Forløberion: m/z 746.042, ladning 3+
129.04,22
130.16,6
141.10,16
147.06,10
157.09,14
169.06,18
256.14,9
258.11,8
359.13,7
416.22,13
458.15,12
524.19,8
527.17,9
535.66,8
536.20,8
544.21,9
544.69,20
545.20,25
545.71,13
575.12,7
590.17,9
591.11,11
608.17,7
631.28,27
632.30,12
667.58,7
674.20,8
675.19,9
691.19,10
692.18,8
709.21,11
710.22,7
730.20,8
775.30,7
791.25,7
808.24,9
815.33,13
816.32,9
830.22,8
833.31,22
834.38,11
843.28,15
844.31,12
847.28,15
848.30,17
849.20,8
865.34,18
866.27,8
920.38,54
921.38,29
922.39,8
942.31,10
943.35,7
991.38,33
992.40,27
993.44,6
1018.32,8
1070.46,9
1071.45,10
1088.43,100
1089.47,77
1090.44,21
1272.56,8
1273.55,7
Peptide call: GVTSGYDNAVALPASSDSQGLVK (99%)
Modifications: none
Formula: C95H154N26O36
Calculated monoisotopic mass: 2235.1019 Da
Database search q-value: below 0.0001
Precursor neutral mass: 2235.104 Da
Interpreted peaks: y(1)+ (147.06) | y(3)+ (359.13) | y(4)+ (416.22) | y(5)+ (544.21) | y(6)+ (631.28) | y(8)+ (833.31) | y(9)+ (920.38) | y(10)+ (991.38) | y(11)+ (1088.43) | y(11)++ (545.20) | y(13)+ (1272.56) | b(2)+ (157.09) | b(3)+ (258.11) | b(9)+ (865.34) | b(12)++ (575.12) | y(5)-NH3+ (527.17) | y(8)-H2O+ (815.33) | b(9)-NH3+ (848.30) | a(2)+ or y(1)-H2O+ (129.04) | b(9)-H2O+ or b(18)++ (847.28) | y(6)+ 13C (632.30) | y(8)+ 13C (834.38) | b(9)-NH3+ 13C (849.20) | b(9)+ 13C (866.27) | y(9)+ 13C (921.38) | y(10)+ 13C (992.40) | y(11)+ 13C (1089.47) | y(13)+ 13C (1273.55)

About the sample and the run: Species sampled: Trichodesmium erythraeum IMS101. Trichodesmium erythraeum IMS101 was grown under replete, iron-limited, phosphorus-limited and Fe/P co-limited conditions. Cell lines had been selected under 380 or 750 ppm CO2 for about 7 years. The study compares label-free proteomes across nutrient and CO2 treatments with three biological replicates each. Recorded for this sample: strain: IMS101. Protein digestion was performed with trypsin. Spectra from Orbitrap Fusion. Low-resolution MS/MS; allow 0.5 m/z on fragment masses.